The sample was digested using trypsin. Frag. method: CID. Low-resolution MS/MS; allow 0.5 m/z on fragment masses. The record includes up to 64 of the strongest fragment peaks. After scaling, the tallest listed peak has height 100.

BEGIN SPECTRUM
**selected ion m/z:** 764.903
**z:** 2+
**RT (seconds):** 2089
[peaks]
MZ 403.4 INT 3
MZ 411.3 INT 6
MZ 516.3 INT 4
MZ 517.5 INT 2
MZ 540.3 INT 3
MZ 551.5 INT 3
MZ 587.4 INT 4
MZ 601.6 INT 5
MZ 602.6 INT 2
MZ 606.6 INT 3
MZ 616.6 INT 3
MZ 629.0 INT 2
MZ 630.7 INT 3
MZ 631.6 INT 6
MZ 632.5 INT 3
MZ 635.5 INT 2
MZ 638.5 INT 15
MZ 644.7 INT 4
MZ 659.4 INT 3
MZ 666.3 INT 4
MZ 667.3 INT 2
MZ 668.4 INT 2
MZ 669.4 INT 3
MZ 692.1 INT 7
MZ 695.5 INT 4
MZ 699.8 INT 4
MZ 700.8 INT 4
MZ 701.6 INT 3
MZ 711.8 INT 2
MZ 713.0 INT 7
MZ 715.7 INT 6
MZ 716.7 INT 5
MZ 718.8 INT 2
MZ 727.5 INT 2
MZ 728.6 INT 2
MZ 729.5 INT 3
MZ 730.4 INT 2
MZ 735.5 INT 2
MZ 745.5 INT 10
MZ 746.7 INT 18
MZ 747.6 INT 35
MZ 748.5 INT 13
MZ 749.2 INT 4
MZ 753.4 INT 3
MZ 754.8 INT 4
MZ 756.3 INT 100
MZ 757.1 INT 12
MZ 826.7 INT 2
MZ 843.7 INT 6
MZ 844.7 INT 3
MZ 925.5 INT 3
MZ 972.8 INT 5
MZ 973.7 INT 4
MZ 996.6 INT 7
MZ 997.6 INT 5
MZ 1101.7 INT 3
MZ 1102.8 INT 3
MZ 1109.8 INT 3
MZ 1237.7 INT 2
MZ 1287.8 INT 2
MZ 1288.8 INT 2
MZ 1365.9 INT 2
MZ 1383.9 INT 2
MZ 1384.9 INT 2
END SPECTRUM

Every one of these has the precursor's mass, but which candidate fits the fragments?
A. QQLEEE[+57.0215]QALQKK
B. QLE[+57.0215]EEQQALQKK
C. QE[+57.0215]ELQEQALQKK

Candidate B. For the b and y ions, the match counts are 6 for A, 12 for B and 8 for C.

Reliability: good, 85%
Fragment annotation: prec-H2O++ 756.3, b8-NH3 996.6, y7 843.7, y6 715.7, b3-NH3 411.3, y8 972.8, b8-NH3 iso1 997.6, y5 587.4, y8 iso1 973.7, y9 1101.7, b7-NH3 925.5, y7 iso1 844.7, b9-NH3 1109.8, y9 iso1 1102.8, b5-NH3 669.4, b4-NH3 540.3, y9++ 551.5, y3 403.4, b5-H2O 668.4, b10-NH3 1237.7, b11-NH3 1365.9